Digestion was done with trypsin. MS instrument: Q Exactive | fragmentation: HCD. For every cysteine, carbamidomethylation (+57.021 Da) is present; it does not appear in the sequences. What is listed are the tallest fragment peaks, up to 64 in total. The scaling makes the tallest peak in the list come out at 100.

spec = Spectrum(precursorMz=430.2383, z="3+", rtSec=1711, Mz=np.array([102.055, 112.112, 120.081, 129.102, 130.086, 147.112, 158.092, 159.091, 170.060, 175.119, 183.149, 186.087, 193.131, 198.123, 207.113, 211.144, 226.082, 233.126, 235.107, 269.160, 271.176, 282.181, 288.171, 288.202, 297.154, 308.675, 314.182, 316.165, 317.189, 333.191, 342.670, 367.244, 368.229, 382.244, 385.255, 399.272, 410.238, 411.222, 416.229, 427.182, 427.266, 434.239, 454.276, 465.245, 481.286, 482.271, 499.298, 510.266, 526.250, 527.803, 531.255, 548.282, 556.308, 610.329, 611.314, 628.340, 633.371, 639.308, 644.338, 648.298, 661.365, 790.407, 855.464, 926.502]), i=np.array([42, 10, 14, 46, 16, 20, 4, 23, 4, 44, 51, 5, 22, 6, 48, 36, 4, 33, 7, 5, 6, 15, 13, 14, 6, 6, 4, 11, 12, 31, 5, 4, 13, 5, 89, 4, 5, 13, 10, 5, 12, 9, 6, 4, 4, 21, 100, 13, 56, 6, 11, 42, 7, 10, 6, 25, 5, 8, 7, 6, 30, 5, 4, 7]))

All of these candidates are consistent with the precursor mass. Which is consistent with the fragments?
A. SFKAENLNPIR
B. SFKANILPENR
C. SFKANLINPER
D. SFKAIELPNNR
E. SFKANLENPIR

E, namely SFKANLENPIR. Match counts for b and y ions: 11 for A, 9 for B, 9 for C, 6 for D and 14 for E.

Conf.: very high, 99%
Identified fragments:
m/z 102.055: immonium E
m/z 120.081: immonium F
m/z 158.092: y1-NH3
m/z 175.119: y1
m/z 183.149: internal-PI-CO
m/z 186.087: internal-AN
m/z 193.131: y3 2+
m/z 207.113: a2
m/z 211.144: internal-PI
m/z 235.107: b2
m/z 271.176: y2-NH3
m/z 288.202: y2
m/z 314.182: internal-KAN
m/z 367.244: y3-H2O
m/z 368.229: y3-NH3
m/z 385.255: y3
m/z 416.229: b4-H2O
m/z 427.266: internal-KANL
m/z 434.239: b4
m/z 481.286: y4-H2O
m/z 482.271: y4-NH3
m/z 499.298: y4
m/z 527.803: y9 2+
m/z 531.255: b5-NH3
m/z 548.282: b5
m/z 610.329: y5-H2O
m/z 611.314: y5-NH3
m/z 628.340: y5
m/z 633.371: a6
m/z 644.338: b6-NH3
m/z 661.365: b6
m/z 790.407: b7
m/z 855.464: y7
m/z 926.502: y8